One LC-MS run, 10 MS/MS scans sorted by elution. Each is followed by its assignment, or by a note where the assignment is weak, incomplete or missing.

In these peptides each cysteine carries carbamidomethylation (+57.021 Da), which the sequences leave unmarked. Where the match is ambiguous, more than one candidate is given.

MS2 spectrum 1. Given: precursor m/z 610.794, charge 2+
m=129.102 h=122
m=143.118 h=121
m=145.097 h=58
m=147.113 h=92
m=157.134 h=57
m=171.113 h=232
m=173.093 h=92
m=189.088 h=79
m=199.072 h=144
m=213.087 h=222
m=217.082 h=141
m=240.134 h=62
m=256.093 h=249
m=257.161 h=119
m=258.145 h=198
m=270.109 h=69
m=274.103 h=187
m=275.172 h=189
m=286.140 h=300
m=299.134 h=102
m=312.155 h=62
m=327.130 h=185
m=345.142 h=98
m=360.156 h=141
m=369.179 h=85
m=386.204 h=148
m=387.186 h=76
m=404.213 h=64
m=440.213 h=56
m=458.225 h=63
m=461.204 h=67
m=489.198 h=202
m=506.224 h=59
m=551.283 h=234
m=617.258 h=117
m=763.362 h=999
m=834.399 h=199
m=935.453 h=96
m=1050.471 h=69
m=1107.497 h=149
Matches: {"LGDTAPDFEQK": 0.99}
Peaks accounted for: 147.113 -> y(1) +K; 275.172 -> y(2) +Q; 404.213 -> y(3) +E; 551.283 -> y(4) +F; 763.362 -> y(6) +PD; 834.399 -> y(7) +A; 935.453 -> y(8) +T; 1050.471 -> y(9) +D; 1107.497 -> y(10) +G; 171.113 -> b(2) +LG; 286.140 -> b(3) +D; 387.186 -> b(4) +T; 458.225 -> b(5) +A; 129.102 -> y(1)-H2O; 257.161 -> y(2)-H2O; 386.204 -> y(3)-H2O; 369.179 -> b(4)-H2O; 440.213 -> b(5)-H2O; 143.118 -> a(2); 258.145 -> a(3); 145.097 -> int(TA-CO); 173.093 -> int(TA); 189.088 -> int(DT-CO); 199.072 -> int(DT-H2O); 213.087 -> int(PD); 217.082 -> int(DT); 256.093 -> int(GDT-H2O); 274.103 -> int(GDT); 345.142 -> int(GDTA); 360.156 -> int(PDF); 489.198 -> int(PDFE); 617.258 -> int(PDFEQ)

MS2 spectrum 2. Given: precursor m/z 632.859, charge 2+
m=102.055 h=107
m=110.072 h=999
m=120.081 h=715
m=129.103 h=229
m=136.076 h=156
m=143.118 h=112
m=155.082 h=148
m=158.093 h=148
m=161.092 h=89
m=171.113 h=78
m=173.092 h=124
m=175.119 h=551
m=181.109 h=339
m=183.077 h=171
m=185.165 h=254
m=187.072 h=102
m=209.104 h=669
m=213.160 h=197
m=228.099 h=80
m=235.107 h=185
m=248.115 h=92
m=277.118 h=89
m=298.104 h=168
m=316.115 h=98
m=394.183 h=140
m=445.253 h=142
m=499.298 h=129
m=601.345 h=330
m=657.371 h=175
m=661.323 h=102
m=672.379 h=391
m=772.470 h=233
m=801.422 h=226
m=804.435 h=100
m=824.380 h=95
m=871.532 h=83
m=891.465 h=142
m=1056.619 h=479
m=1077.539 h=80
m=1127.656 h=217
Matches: {"HAGQVGTILGVGR": 0.90}
Peaks accounted for: 175.119 -> y(1) +R; 772.470 -> y(8); 871.532 -> y(9) +V; 1056.619 -> y(11) +GQ; 1127.656 -> y(12) +A; 209.104 -> b(2) +HA; 394.183 -> b(4) +GQ; 158.093 -> y(1)-NH3; 248.115 -> b(3)-H2O; 181.109 -> a(2); 143.118 -> int(LG-CO); 171.113 -> int(LG); 110.072 -> imm(H)
Further peaks fit a co-eluting peptide: TSGESFGTPLNR, 2+, precursor 633.31. Ions: 499.298 -> y(4); 657.371 -> y(6); 804.435 -> y(7); 891.465 -> y(8); 1077.539 -> y(10)

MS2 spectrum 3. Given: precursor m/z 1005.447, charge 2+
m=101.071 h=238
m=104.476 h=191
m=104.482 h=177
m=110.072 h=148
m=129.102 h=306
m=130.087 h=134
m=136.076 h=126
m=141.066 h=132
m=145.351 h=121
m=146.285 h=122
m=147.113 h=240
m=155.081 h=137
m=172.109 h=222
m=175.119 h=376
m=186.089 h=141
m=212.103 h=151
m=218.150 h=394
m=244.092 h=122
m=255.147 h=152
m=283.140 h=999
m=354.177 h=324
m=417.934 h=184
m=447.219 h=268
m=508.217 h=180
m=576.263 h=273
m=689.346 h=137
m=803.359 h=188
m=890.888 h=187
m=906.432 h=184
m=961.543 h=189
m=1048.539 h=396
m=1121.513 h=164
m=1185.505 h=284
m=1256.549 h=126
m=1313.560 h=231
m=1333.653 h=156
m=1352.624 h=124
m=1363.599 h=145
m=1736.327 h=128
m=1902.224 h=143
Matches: {"ASAPGQANGAGYM[+15.9949]EIENDAK": 0.90}
Peaks accounted for: 147.113 -> y(1) +K; 218.150 -> y(2) +A; 447.219 -> y(4) +ND; 576.263 -> y(5) +E; 689.346 -> y(6) +I; 1185.505 -> y(10); 1256.549 -> y(11) +A; 1313.560 -> y(12) +G; 890.888 -> y(17) 2+; 129.102 -> y(1)-H2O; 130.087 -> y(1)-NH3; 1121.513 -> y(10)-CH4SO; 141.066 -> b(2)-H2O; 212.103 -> b(3)-H2O; 186.089 -> int(GAG); 283.140 -> int(PGQ); 354.177 -> int(APGQ); 101.071 -> imm(Q); 136.076 -> imm(Y)

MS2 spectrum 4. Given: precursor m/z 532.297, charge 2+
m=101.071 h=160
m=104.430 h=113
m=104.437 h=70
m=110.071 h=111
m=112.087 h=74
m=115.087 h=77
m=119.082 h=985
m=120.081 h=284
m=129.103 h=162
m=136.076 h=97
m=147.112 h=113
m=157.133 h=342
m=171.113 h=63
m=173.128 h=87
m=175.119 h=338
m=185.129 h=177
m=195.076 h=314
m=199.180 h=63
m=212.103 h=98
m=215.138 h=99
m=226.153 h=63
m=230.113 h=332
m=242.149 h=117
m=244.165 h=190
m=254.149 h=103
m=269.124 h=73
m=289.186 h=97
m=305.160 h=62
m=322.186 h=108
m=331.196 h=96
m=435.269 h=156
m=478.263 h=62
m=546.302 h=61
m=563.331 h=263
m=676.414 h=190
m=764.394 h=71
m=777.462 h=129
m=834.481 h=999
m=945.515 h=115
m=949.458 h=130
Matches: {"TQGTLQLFR": 0.99}
Peaks accounted for: 175.119 -> y(1) +R; 322.186 -> y(2) +F; 435.269 -> y(3) +L; 563.331 -> y(4) +Q; 676.414 -> y(5) +L; 777.462 -> y(6) +T; 834.481 -> y(7) +G; 230.113 -> b(2) +TQ; 305.160 -> y(2)-NH3; 546.302 -> y(4)-NH3; 945.515 -> y(8)-NH3; 212.103 -> b(2)-H2O; 269.124 -> b(3)-H2O; 215.138 -> int(TL); 242.149 -> int(LQ); 101.071 -> imm(Q); 112.087 -> imm(R-NH3); 120.081 -> imm(F)

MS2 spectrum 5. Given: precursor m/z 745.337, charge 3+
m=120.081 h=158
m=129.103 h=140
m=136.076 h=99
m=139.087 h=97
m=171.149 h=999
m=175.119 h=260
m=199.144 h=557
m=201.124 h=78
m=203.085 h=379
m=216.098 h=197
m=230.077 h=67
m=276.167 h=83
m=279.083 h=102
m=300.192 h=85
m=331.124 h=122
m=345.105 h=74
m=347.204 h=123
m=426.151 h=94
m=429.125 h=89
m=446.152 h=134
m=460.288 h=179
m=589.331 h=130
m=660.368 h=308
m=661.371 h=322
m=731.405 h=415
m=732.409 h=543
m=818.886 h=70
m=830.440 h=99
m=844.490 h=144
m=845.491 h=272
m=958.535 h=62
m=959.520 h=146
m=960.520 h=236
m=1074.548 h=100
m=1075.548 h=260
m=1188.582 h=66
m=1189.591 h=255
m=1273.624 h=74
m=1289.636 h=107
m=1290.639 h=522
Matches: {"MM[+15.9949]FATPCEEYKVNDVVER": 0.50, "M[+15.9949]MFATPCEEYKVNDVVER": 0.40}
Too few site-determining ions to place the modification firmly.
Peaks accounted for for the first candidate: 175.119 -> y(1) +R; 830.440 -> y(7); 958.535 -> y(8) +K; 818.886 -> y(13) 2+; 279.083 -> b(2) +MM[+15.9949]; 426.151 -> b(3) +F; 120.081 -> imm(F); 136.076 -> imm(Y)
Further peaks fit a co-eluting peptide: VVTNDDLAAELATR, 2+, precursor 744.39. Ions: 199.144 -> b(2); 276.167 -> y(2); 300.192 -> b(3); 347.204 -> y(3); 460.288 -> y(4); 589.331 -> y(5); 660.368 -> y(6); 731.405 -> y(7); 844.490 -> y(8); 959.520 -> y(9); 1074.548 -> y(10); 1188.582 -> y(11); 1289.636 -> y(12)

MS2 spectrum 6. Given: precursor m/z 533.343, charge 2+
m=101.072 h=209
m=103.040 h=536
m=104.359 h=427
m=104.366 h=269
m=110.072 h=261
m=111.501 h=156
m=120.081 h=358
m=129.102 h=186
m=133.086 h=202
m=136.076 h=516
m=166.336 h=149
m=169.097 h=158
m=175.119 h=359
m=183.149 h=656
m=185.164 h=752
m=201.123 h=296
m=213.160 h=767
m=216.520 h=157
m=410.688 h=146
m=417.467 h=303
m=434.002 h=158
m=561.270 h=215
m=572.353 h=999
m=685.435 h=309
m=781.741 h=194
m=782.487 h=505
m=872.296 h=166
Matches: {"VLAPIGGIIGR": 0.99}
Peaks accounted for: 175.119 -> y(1) +R; 572.353 -> y(6); 685.435 -> y(7) +I; 782.487 -> y(8) +P; 213.160 -> b(2) +VL; 185.164 -> a(2)

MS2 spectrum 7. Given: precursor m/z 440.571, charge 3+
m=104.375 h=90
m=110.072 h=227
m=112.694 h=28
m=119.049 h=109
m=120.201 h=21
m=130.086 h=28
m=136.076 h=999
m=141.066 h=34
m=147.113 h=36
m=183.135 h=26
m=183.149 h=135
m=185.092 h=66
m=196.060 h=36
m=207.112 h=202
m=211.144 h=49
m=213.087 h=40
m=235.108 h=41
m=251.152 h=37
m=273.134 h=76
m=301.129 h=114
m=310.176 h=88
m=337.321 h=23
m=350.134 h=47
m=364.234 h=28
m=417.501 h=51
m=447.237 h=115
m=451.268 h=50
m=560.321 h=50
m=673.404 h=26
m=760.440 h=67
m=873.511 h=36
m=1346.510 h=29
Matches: {"YADPLSLIHYK": 0.99}
Peaks accounted for: 147.113 -> y(1) +K; 310.176 -> y(2) +Y; 447.237 -> y(3) +H; 560.321 -> y(4) +I; 673.404 -> y(5) +L; 760.440 -> y(6) +S; 873.511 -> y(7) +L; 235.108 -> b(2) +YA; 350.134 -> b(3) +D; 130.086 -> y(1)-NH3; 207.112 -> a(2); 183.149 -> int(PL-CO); 185.092 -> int(DP-CO); 211.144 -> int(PL); 213.087 -> int(DP); 251.152 -> int(IH); 273.134 -> int(HY-CO); 301.129 -> int(HY); 364.234 -> int(LIH); 451.268 -> int(SLIH); 110.072 -> imm(H); 136.076 -> imm(Y)

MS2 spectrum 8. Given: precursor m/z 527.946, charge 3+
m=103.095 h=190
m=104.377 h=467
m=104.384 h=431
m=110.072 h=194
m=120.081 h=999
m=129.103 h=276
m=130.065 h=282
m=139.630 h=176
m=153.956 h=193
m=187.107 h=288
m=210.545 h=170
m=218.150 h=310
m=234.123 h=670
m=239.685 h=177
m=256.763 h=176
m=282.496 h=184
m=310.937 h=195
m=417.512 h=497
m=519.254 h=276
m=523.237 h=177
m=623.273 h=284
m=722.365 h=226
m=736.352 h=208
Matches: {"EHGIDALITLGEASR": 0.60}
Peaks accounted for: 519.254 -> y(5); 623.273 -> b(6); 736.352 -> b(7) +L; 110.072 -> imm(H)

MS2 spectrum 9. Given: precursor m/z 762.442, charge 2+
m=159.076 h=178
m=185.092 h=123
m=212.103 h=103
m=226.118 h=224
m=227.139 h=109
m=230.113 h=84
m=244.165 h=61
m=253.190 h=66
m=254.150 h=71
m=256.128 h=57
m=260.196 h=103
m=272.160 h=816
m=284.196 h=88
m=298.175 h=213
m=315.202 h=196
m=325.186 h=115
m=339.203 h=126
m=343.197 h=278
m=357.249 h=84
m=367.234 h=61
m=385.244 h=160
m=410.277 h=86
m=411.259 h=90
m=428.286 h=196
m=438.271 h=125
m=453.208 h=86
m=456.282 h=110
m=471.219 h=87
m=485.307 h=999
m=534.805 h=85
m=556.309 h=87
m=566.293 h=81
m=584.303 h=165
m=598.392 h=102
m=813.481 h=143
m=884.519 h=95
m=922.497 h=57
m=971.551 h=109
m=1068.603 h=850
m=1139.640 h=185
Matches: {"TGLLAPSAGSALPQIK": 0.99}
Peaks accounted for: 260.196 -> y(2) +IK; 485.307 -> y(4) +PQ; 598.392 -> y(5) +L; 813.481 -> y(8) +GSA; 884.519 -> y(9) +A; 971.551 -> y(10) +S; 1068.603 -> y(11) +P; 534.805 -> y(11) 2+; 1139.640 -> y(12) +A; 159.076 -> b(2) +TG; 272.160 -> b(3) +L; 385.244 -> b(4) +L; 456.282 -> b(5) +A; 254.150 -> b(3)-H2O; 367.234 -> b(4)-H2O; 438.271 -> b(5)-H2O; 244.165 -> a(3); 357.249 -> a(4); 428.286 -> a(5); 185.092 -> int(PS); 226.118 -> int(PQ); 256.128 -> int(APS); 284.196 -> int(GLL); 339.203 -> int(LPQ); 471.219 -> int(PSAGSA)

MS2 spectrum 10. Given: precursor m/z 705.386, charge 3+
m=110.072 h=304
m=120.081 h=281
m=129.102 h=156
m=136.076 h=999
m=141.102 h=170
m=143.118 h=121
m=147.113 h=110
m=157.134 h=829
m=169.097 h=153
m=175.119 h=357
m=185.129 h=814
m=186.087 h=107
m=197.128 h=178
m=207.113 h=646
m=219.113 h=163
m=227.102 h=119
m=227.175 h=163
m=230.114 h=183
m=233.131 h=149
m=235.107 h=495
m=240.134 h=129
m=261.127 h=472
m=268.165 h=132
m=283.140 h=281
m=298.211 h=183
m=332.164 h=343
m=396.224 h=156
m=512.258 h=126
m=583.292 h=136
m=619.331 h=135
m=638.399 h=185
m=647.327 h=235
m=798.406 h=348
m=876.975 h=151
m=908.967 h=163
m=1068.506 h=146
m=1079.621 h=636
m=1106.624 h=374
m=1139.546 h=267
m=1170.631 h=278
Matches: {"AIIPANINHPEIEPM[+15.9949]IIGR": 0.60}
Peaks accounted for: 175.119 -> y(1) +R; 908.967 -> y(16) 2+; 185.129 -> b(2) +AI; 298.211 -> b(3) +I; 1170.631 -> b(11); 638.399 -> y(6)-CH4SO; 1106.624 -> y(10)-CH4SO; 876.975 -> y(16)-CH4SO 2+; 157.134 -> a(2); 283.140 -> int(PAN); 396.224 -> int(IPAN); 647.327 -> int(PANINH); 110.072 -> imm(H)
Further peaks fit a co-eluting peptide: AYVEGITQLAQEDIAHAER, 3+, precursor 705.35. Ions: 235.107 -> b(2); 512.258 -> y(4); 583.292 -> y(5); 1068.506 -> y(9); 1139.546 -> y(10)

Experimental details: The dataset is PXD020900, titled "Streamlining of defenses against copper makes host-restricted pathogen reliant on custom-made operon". Taxon: Bordetella bronchiseptica. Recorded for this sample: material: cells; medium: Stainer-Scholte medium. Enzymatic digestion was performed using trypsin. The mass spectrometer used for acquisition was Q Exactive.